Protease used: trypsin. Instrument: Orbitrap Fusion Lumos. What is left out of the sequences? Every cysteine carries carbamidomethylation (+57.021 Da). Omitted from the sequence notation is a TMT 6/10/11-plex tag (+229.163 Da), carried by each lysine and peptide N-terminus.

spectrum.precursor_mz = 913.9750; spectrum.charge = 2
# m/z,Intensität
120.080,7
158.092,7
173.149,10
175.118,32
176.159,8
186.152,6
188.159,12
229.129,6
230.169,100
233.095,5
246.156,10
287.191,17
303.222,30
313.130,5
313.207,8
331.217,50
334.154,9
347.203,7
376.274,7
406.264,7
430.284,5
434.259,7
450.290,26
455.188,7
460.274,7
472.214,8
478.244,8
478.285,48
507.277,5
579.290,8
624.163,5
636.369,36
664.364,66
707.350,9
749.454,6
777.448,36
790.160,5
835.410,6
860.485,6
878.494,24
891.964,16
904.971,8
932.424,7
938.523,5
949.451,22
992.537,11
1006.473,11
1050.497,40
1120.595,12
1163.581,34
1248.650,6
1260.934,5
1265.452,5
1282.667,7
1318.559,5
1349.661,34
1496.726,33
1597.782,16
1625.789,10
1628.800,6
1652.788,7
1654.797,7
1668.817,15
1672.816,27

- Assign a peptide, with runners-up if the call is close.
    TFWITNQQTMTAR (99%)

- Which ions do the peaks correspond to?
  175.118 y1
246.156 y2
347.203 y3
478.244 y4
579.290 y5
707.350 y6
835.410 y7
949.451 y8
1050.497 y9
1163.581 y10
1349.661 y11
1496.726 y12
331.217 b1
478.285 b2
664.364 b3
777.448 b4
878.494 b5
992.537 b6
1120.595 b7
1248.650 b8
158.092 y1-NH3
229.129 y2-NH3
932.424 y8-NH3
460.274 b2-H2O
860.485 b5-H2O
303.222 a1
450.290 a2
636.369 a3
749.454 a4
904.971 prec-H2O²⁺
233.095 internal TM
334.154 internal FW
472.214 internal TNQQ
120.080 Imm-F
230.169 cleaved tag

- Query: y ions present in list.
  y1, y2, y3, y4, y5, y6, y7, y8, y9, y10, y11 and y12.

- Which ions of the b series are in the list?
  b1, b2, b3, b4, b5, b6, b7 and b8.

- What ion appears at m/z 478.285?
  The peak at m/z 478.285 is assigned to b2, which represents the first 2 residues (TF), charge 1+.

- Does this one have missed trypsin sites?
  None present.